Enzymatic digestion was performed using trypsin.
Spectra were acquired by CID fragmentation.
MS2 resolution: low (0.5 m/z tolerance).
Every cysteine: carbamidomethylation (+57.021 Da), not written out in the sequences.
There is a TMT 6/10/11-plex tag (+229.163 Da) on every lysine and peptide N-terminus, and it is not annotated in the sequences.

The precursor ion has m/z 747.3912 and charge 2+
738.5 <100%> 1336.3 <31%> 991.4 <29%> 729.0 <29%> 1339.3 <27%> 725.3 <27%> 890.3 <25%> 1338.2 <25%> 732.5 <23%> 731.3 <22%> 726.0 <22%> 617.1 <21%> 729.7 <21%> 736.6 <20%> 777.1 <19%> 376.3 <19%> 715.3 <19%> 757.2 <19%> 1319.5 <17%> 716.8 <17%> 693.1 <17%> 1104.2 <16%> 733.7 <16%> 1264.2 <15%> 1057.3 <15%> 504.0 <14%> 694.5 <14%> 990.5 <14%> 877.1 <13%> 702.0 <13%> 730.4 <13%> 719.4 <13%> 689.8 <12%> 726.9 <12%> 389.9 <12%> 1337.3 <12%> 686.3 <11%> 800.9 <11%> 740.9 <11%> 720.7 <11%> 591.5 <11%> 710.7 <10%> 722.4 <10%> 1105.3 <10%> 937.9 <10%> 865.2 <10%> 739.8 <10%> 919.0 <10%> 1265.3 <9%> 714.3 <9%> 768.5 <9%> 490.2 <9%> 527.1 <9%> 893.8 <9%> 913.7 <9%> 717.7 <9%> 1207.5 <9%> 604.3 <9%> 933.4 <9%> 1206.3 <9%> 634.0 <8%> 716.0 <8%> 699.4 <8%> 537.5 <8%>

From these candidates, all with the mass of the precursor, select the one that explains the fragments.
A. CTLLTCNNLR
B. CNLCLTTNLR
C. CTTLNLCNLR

B, sequence CNLCLTTNLR. Matched fragment ions of the b and y series: 8 for A, 13 for B and 4 for C.

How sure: 99%
Assignments: 504.0: b2, 604.3: y5, 617.1: b3, 738.5: p-18(2+), 777.1: b4, 890.3: b5, 990.5: y8, 991.4: b6, 1206.3: b8, 1319.5: b9